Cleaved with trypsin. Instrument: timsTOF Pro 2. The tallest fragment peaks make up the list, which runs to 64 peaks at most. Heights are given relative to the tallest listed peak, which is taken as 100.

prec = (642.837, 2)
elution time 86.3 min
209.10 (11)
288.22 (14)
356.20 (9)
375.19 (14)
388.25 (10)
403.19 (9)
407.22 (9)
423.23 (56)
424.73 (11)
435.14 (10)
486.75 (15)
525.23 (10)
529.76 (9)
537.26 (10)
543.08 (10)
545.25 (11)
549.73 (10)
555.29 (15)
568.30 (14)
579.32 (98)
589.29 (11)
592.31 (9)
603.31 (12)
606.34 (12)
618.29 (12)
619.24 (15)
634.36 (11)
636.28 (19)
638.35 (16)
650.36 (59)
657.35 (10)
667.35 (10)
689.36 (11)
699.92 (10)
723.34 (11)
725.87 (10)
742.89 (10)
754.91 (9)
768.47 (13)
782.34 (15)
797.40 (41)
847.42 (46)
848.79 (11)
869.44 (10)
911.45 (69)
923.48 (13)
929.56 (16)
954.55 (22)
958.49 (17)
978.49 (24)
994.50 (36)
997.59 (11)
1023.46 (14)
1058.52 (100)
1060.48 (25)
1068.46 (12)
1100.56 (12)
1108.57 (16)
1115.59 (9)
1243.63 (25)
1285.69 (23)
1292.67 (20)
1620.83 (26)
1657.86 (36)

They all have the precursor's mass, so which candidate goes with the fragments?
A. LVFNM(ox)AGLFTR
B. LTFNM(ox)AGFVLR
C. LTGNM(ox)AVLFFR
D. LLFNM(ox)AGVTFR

D, LLFNM(ox)AGVTFR. Count of matched b and y ions: 1 for A, 1 for B, 0 for C and 7 for D.

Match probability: 0.99
Ion assignments:
ion	m/z
y9	1058.52
y5	579.32
y8	911.45
y6	650.36
y3	423.23
y7	797.40
y9-CH4SO	994.50
b5-NH3	618.29
y9 2+	529.76